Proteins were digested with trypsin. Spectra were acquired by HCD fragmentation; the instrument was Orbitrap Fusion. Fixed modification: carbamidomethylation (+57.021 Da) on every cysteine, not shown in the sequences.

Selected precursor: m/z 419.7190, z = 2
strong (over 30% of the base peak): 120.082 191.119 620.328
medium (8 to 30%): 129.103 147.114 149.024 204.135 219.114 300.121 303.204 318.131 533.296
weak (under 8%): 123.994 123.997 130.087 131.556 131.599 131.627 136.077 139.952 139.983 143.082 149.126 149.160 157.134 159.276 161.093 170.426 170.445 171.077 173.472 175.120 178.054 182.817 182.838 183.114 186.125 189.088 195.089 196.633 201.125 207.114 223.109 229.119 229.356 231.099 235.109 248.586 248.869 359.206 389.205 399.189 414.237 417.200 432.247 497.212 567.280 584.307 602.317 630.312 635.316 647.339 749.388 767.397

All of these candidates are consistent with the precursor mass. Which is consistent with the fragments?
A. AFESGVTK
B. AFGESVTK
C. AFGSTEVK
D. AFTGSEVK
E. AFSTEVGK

AFSTEVGK, listed as E. Counting the matched b and y ions gives 4 for A, 4 for B, 4 for C, 4 for D and 8 for E.

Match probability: 0.99
Ion assignments:
147.11	y1 +K
204.14	y2 +G
303.20	y3 +V
432.25	y4 +E
533.30	y5 +T
620.33	y6 +S
767.40	y7 +F
219.11	b2 +AF
129.10	y1-H2O
130.09	y1-NH3
186.13	y2-H2O
414.24	y4-H2O
602.32	y6-H2O
749.39	y7-H2O
191.12	a2
161.09	int. ST-CO
171.08	int. ST-H2O
189.09	int. ST
201.13	int. EV-CO
207.11	int. FS-CO
229.12	int. EV
231.10	int. TE
235.11	int. FS
300.12	int. STE-H2O
318.13	int. STE
417.20	int. STEV
120.08	imm(F)